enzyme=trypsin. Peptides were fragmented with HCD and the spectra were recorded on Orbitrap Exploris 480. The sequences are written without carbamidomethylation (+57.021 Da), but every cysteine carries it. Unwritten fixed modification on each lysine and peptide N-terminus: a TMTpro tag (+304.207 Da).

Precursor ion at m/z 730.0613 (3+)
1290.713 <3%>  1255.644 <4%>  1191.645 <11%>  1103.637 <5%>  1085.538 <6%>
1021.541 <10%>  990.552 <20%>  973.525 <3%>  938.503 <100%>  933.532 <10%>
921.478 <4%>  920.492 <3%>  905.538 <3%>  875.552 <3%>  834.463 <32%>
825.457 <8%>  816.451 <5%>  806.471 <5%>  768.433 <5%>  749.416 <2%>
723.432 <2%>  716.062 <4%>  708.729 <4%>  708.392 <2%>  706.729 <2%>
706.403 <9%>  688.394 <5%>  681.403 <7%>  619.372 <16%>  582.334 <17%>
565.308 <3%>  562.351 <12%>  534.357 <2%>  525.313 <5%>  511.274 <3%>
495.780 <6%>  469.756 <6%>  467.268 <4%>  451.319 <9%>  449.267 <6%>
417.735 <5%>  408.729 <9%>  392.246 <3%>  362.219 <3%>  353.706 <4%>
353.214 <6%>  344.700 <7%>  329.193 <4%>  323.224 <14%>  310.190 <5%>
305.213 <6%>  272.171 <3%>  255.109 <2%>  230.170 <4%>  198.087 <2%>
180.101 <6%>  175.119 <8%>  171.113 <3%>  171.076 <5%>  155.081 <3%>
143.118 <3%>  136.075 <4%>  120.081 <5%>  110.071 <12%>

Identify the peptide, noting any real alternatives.
- SGLGSQVGLM(+15.99)P(+15.99)GSVGPVGPR - 0.90

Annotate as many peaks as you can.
[(938.503, "y10"), (834.463, "b6"), (990.552, "b8"), (582.334, "y6"), (619.372, "b4"), (562.351, "b3"), (1191.645, "y13-CH4SO"), (1021.541, "y11-CH4SO"), (933.532, "b7"), (706.403, "b5"), (825.457, "y9"), (175.119, "y1"), (681.403, "y7"), (449.267, "b2"), (469.756, "y10++"), (1085.538, "y11"), (305.213, "cleaved tag"), (768.433, "y8"), (525.313, "y5"), (1103.637, "b9"), (688.394, "b5-H2O"), (816.451, "b6-H2O"), (171.076, "int. P(+15.99)G"), (806.471, "a6"), (1255.644, "y13"), (708.729, "p-CH4SO+++"), (921.478, "y10-NH3"), (329.193, "y3"), (920.492, "y10-H2O"), (392.246, "b1"), (272.171, "y2"), (1290.713, "y14-CH4SO"), (171.113, "int. GL"), (565.308, "y6-NH3"), (973.525, "b8-NH3"), (143.118, "int. GL-CO"), (905.538, "a7"), (155.081, "int. GP"), (534.357, "a3")]

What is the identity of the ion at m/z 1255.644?
The peak at m/z 1255.644 comes from y13, that is, the last 13 residues (GLMPGSVGPVGPR), charge 1+.

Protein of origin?
Collagen alpha-2(V) chain (COL5A2, P05997), residues 202 to 221.

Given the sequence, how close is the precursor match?
Theory gives m/z 730.0620; the error is then -1.0 ppm.